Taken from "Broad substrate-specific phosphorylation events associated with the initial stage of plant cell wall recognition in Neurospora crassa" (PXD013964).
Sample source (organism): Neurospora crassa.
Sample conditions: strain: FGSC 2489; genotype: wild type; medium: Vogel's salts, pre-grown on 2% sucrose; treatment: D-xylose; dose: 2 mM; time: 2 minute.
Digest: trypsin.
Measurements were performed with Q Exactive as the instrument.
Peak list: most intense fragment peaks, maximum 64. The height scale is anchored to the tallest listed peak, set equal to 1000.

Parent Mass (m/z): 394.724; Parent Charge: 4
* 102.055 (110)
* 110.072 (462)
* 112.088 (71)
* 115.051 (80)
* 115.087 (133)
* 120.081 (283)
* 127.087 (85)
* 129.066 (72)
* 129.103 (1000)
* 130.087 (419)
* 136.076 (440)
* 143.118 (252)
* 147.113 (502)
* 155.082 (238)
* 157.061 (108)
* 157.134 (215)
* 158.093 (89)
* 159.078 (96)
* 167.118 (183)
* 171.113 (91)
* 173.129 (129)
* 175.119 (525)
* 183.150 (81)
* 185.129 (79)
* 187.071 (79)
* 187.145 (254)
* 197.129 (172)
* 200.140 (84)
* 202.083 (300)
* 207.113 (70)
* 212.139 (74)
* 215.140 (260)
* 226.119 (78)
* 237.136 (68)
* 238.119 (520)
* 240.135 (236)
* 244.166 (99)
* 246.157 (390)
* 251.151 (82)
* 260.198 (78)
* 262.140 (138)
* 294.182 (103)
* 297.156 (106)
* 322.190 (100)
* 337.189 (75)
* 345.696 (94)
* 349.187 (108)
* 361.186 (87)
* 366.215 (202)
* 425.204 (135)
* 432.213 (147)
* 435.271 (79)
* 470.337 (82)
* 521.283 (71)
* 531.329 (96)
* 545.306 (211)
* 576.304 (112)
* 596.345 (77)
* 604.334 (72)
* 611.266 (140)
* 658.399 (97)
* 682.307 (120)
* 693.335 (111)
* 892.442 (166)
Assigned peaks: 147.11 = y1; 262.14 = y2; 425.20 = y3; 611.27 = y5; 682.31 = y6; 892.44 = y8; 129.10 = y1-18; 130.09 = y1-17; 297.16 = b3-18; 173.13 = a2; 102.06 = imm(E); 136.08 = imm(Y)
Peptide call: LSNIKKPLAGEYDK
P(correct): 0.90
Formula: C71H118N18O22 | Calculated monoisotopic mass: 1574.8668 Da | Matched intensity: 30% | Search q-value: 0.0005 | Protein: glucokinase (NCU00575, Q7SF75) | Observed mass: 1574.867 Da | Order taken from the database: L1-K6, P7-L8, G10-E11